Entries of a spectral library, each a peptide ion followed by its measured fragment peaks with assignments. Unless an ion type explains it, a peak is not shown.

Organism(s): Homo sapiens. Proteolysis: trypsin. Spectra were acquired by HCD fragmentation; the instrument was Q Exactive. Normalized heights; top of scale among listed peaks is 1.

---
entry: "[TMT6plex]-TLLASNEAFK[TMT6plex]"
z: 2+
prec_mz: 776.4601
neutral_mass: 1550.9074
masses: [120.08,230.17,303.22,331.22,376.28,416.31,426.29,444.30,523.34,529.39,557.39,594.38,628.42,715.45,723.43,837.47,924.50,958.54,995.54,1029.58,1108.62,1176.64,1221.71]
heights: [0.09,1.00,0.10,0.41,0.37,0.12,0.03,0.49,0.25,0.05,0.40,0.20,0.25,0.09,0.04,0.06,0.24,0.18,0.26,0.12,0.12,0.09,0.11]
label: ["immonium F","intact tag","a1","b1","y1","a2","b2-H2O","b2","y2","a3","b3","y3","b4","b5","y4","y5","y6","b7","y7","b8","y8","b9","y9"]
ID confidence: confident, 99%

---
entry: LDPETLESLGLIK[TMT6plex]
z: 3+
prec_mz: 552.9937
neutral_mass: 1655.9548
masses: [143.12,171.11,187.14,197.13,199.11,201.12,213.09,215.14,227.10,229.12,230.17,231.10,243.13,245.18,258.15,284.20,310.14,312.16,326.17,328.15,330.17,342.13,344.18,359.25,376.28,441.23,443.18,489.36,538.25,556.26,570.28,602.44,657.31,659.47,669.35,798.39,859.58,988.62]
heights: [0.07,0.02,0.05,0.02,0.07,0.10,0.04,0.05,0.17,0.06,0.19,0.02,0.03,0.01,0.02,0.02,0.18,0.03,0.02,0.19,0.01,0.02,0.03,0.02,1.00,0.05,0.02,0.68,0.03,0.04,0.05,0.08,0.05,0.28,0.02,0.02,0.03,0.02]
label: ["int LG-CO","int LG","int TL-CO","int TL-H2O","int PE-CO","a2","int DP","int TL","int PE","b2","intact tag","int ET","int LE","y2++","int SLG","int LGL","int PET-H2O","int LES-H2O","b3","int PET","int LES","int DPE","int ETL","y1-NH3","y1","int PETL","int DPET","y2","b5-H2O","b5","int PETLE","y3","int PETLES","y4","b6","b7","y6","y7"]
ID confidence: confident, 99%